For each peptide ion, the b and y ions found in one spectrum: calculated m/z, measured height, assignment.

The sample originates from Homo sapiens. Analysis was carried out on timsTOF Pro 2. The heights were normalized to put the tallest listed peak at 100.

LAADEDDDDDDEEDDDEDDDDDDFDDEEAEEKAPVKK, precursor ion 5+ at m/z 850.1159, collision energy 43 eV
147.113 50 y1
185.128 100 b2
256.166 7 b3
275.208 6 y2
371.193 9 b4
471.329 28 y4
500.235 6 b5
542.366 13 y5
615.262 5 b6
629.338 11 y11²⁺
670.461 8 y6
799.504 12 y7
845.316 11 b8
928.546 2 y8
999.583 2 y9
1128.626 6 y10
1257.668 2 y11
1372.695 6 y12
1487.722 9 y13

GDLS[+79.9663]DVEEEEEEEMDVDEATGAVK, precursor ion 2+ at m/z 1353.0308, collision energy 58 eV
147.113 91 y1
374.240 100 y4
453.138 32 b4
475.287 51 y5
546.325 67 y6
568.165 28 b5
667.233 35 b6
675.367 54 y7
790.394 65 y8
796.276 32 b7
889.463 48 y9
1004.490 31 y10
1135.530 41 y11
1264.573 22 y12
1393.615 37 y13
1522.658 12 y14
1651.700 20 y15
1780.743 14 y16
1909.786 24 y17

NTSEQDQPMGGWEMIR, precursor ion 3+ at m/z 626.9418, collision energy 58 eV
288.203 59 y2
419.243 40 y3
432.173 46 b4
675.258 41 b6
734.365 76 y5
791.387 65 y6
803.317 46 b7
848.408 48 y7
979.449 61 y8
1076.502 100 y9

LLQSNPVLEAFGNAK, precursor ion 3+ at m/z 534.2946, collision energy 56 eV
227.175 55 b2
304.164 27 y6²⁺
332.193 47 y3
355.234 100 b3
389.214 44 y4
425.227 51 y8²⁺
536.283 75 y5
556.309 56 b5
580.309 8 y11²⁺
607.320 42 y6
653.362 21 b6
736.362 50 y7
849.446 50 y8

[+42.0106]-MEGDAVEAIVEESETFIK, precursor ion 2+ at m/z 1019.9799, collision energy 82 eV
174.058 47 b1
260.197 46 y2
303.101 54 b2
360.122 40 b3
407.265 66 y3
475.149 49 b4
508.313 29 y4
546.186 76 b5
645.255 100 b6
724.388 52 y6
774.297 52 b7
845.335 38 b8
853.430 20 y7
958.419 33 b9
982.473 40 y8
1081.541 39 y9
1194.625 33 y10
1265.662 36 y11
1394.705 67 y12
1493.773 44 y13
1564.810 47 y14
1679.837 16 y15
1865.901 41 y17

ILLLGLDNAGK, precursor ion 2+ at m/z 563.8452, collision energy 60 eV
204.134 25 y2
227.175 37 b2
275.171 28 y3
340.259 30 b3
389.214 48 y4
504.241 33 y5
617.325 26 y6
674.347 100 y7
787.431 32 y8
900.515 17 y9
1013.599 4 y10